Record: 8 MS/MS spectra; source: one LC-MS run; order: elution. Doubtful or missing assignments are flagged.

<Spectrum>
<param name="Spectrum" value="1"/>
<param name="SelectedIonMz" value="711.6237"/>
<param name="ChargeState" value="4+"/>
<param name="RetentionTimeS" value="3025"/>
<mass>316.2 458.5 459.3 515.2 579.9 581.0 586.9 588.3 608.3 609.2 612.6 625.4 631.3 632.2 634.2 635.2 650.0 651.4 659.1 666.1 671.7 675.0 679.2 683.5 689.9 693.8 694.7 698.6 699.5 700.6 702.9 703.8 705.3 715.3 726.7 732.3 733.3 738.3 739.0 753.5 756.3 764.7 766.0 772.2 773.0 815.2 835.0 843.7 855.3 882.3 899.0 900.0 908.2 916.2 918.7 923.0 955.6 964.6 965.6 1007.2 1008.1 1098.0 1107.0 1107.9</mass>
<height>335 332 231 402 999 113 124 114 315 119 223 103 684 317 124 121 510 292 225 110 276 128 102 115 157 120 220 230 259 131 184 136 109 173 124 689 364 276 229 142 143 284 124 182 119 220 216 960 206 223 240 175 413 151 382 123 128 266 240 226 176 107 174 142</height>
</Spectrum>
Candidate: SLNDHHVLLEGTLLKPNMVTPGSENK
Reliability: strong, 90%
Other contenders: none close
Fragment assignments: [(579.9, "b10++"), (843.7, "y16++"), (732.3, "y7"), (631.3, "y6"), (908.2, "y17++"), (515.2, "b9++ or b14+++"), (733.3, "y7 13C"), (316.2, "y6++"), (632.2, "y6 13C"), (608.3, "b11++"), (764.7, "y14++"), (964.6, "y18++"), (1007.2, "b18++"), (659.1, "b12++"), (815.2, "y15++"), (772.2, "b14++"), (715.3, "b13++ or y7-NH3")]

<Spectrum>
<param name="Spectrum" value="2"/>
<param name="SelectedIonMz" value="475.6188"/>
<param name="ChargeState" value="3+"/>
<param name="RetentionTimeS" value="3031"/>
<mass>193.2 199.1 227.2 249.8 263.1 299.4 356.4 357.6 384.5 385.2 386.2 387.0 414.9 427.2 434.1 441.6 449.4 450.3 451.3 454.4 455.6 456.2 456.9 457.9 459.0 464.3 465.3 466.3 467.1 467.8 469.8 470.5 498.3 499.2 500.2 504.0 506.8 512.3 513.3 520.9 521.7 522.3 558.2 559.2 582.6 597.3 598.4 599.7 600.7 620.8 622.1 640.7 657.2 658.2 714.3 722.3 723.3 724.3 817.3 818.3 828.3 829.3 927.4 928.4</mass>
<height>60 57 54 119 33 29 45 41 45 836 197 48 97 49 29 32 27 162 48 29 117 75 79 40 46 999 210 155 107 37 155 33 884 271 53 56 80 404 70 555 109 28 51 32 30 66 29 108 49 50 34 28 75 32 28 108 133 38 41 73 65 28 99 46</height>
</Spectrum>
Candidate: KANLMVGNVLPLR
Reliability: very strong, 99%
Other contenders: none close
Fragment assignments: [(464.3, "b9++"), (498.3, "y4"), (385.2, "y3"), (520.9, "b10++"), (499.2, "y4 13C"), (386.2, "y3 13C"), (469.8, "precursor-H2O+++"), (249.8, "y4++"), (455.6, "b9-H2O++ or b9-NH3++"), (927.4, "b9"), (414.9, "b8++"), (657.2, "b6"), (597.3, "y5"), (828.3, "b8"), (558.2, "b5"), (427.2, "b4"), (928.4, "b9 13C"), (356.4, "y6++"), (357.6, "b7++"), (658.2, "b6 13C"), (598.4, "y5 13C"), (829.3, "b8 13C"), (714.3, "b7")]

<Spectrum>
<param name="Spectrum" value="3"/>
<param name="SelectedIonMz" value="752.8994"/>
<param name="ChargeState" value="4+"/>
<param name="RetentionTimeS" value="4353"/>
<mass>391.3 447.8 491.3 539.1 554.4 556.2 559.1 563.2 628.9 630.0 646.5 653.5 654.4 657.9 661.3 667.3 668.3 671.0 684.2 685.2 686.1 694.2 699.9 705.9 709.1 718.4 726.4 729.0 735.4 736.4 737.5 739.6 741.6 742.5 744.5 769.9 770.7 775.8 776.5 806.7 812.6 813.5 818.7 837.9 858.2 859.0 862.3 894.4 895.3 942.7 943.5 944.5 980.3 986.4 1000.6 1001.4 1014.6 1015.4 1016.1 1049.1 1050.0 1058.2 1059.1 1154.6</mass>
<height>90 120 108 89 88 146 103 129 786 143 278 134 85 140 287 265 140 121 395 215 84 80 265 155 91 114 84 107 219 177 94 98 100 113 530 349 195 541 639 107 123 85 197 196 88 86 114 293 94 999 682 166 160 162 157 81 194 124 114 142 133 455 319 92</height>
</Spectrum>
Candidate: WGVNVQPLSGSPANFQVYTALLKPHER
Reliability: strong, 90%
Other contenders: none close
Fragment assignments: [(942.7, "y16++"), (628.9, "y16+++"), (775.8, "y21+++"), (1058.2, "y19++"), (684.2, "b6"), (894.4, "b8 or y15++"), (667.3, "b6-NH3"), (685.2, "b6 13C"), (1014.6, "y18++ or b19-H2O++"), (556.2, "b5"), (668.3, "b6-NH3 13C")]

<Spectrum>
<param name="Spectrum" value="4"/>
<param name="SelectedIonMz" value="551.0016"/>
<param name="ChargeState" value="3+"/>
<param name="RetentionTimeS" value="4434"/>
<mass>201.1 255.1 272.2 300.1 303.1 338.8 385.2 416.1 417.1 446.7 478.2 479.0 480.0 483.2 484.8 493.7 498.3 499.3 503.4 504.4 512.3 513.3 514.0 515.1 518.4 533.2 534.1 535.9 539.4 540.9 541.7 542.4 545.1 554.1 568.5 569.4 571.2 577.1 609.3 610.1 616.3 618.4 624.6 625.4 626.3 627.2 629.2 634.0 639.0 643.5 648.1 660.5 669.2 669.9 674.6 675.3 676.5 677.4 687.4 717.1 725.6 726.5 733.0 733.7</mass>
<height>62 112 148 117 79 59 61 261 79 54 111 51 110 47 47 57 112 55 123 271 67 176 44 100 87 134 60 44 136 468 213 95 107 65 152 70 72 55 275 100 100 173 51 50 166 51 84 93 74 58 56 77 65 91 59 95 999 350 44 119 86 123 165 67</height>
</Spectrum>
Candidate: SLLALQGPLAATVLQR
Reliability: very strong, 99%
Other contenders: none close
Fragment assignments: [(609.3, "b6-NH3 or b13-H2O++"), (416.1, "y3"), (513.3, "y10++"), (618.4, "b13++"), (626.3, "b6"), (498.3, "b5"), (545.1, "precursor-H2O+++"), (616.3, "y5"), (515.1, "y4"), (634.0, "y12++"), (518.4, "b11++"), (417.1, "y3 13C"), (303.1, "y2"), (201.1, "b2"), (385.2, "b4"), (627.2, "b6 13C"), (484.8, "y9++"), (687.4, "y6")]

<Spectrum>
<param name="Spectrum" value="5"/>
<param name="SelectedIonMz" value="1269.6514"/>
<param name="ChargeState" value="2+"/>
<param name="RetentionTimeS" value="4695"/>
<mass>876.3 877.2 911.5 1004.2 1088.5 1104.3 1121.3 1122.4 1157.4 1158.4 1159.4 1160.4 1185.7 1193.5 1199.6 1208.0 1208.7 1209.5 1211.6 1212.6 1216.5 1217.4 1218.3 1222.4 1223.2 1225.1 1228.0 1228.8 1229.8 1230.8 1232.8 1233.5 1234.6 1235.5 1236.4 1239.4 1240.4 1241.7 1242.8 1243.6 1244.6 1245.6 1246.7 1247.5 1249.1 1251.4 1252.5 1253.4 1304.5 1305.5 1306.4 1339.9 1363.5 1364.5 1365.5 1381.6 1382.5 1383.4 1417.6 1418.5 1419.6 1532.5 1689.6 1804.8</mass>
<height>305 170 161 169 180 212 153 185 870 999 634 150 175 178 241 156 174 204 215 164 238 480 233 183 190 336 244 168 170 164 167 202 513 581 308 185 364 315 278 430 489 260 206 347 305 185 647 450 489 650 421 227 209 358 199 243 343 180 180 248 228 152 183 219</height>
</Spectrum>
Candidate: LYQMQESGALLFPAINVNDSVTK
Reliability: weak, 60%
Other contenders: none close
Fragment assignments: [(1157.4, "y11"), (1234.6, "b11"), (1304.5, "y12"), (876.3, "y8"), (1381.6, "b12"), (1216.5, "b11-H2O"), (1104.3, "b10-NH3"), (1363.5, "b12-H2O"), (1417.6, "y13"), (877.2, "y8 13C"), (1121.3, "b10"), (1532.5, "b14-NH3")]

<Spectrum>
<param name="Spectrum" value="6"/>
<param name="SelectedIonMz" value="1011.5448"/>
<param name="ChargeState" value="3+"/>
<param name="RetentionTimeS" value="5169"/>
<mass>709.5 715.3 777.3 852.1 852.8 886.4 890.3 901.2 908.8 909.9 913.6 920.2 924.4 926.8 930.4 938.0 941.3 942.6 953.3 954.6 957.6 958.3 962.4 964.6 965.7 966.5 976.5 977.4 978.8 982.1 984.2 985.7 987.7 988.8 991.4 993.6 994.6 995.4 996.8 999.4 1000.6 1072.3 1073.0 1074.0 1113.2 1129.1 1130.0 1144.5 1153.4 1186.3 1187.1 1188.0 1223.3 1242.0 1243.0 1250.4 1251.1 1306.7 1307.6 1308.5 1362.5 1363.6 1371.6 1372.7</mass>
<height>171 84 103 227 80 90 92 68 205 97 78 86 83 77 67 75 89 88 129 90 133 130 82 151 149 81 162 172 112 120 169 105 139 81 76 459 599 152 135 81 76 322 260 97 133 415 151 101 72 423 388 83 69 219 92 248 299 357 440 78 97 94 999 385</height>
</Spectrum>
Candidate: YKELQDIITILGLDELSEEDRLTVAR
Reliability: strong, 90%
Other contenders: none close
Fragment assignments: [(1371.6, "y24++"), (1186.3, "y21++"), (1129.1, "y20++"), (1306.7, "y23++"), (1072.3, "y19++"), (1250.4, "y22++"), (852.1, "y15++"), (908.8, "y16++ or y24-H2O+++"), (777.3, "b6"), (715.3, "y6 or y19+++")]

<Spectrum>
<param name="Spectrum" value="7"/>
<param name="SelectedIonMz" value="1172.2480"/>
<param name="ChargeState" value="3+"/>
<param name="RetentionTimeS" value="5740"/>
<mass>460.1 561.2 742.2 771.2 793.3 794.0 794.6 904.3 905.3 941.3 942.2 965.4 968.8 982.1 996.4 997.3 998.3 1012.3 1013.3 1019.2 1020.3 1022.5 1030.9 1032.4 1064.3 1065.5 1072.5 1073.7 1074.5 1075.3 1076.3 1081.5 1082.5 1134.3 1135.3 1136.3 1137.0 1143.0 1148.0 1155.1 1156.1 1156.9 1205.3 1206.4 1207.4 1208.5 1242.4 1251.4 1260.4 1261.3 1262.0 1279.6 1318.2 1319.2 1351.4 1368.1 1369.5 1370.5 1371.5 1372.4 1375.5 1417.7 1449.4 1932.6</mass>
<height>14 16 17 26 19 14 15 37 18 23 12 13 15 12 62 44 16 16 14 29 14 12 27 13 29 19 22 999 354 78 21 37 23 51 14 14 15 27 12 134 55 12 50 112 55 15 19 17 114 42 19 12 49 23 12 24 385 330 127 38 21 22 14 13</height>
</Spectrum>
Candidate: VAGGPLGEVTDPLYPGGSFDPLGLADDPEAFAELK
Reliability: strong, 90%
Other contenders: none close
Fragment assignments: [(1073.7, "y21++"), (1369.5, "b14"), (1370.5, "b14 13C"), (1155.1, "y22++"), (1260.4, "y24++"), (1206.4, "b13"), (1207.4, "b13 13C"), (1134.3, "y10"), (1205.3, "y11"), (904.3, "y8"), (1019.2, "y9"), (1064.3, "y21-H2O++"), (1368.1, "y26++"), (1417.7, "y27++"), (1375.5, "y13"), (905.3, "y8 13C"), (1135.3, "y10 13C"), (1020.3, "y9 13C")]

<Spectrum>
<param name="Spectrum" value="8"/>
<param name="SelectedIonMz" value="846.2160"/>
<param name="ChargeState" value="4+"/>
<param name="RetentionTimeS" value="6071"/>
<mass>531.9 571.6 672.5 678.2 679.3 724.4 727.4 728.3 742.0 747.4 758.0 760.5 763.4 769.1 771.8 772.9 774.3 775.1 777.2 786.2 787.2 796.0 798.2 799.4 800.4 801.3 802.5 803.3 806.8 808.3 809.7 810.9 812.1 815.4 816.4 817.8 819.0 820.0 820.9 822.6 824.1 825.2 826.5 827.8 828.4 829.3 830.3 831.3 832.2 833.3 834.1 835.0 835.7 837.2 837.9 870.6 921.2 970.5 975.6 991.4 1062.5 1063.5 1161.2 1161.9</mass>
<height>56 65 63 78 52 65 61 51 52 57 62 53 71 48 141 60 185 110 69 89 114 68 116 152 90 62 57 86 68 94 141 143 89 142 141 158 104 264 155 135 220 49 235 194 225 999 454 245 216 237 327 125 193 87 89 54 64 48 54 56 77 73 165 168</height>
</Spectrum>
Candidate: VVSQYSTLLAPLAVDAVLSVVDPAKPDMVDLR
Reliability: strong, 90%
Other contenders: none close
Fragment assignments: [(828.4, "y7-NH3 or y15++"), (835.7, "y24+++"), (774.3, "y22+++"), (1062.5, "b10"), (921.2, "b18++"), (747.4, "b7-H2O"), (970.5, "y18++")]

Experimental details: Untargeted LC-MS runs of samples labelled Opuntia (prickly pear cactus), in two groups coded E and EndoR that were acquired on different occasions. Proteins were proteolysed with trypsin. Fragmentation was carried out by CID. Fragment masses are of low resolution, good to about 0.5 m/z.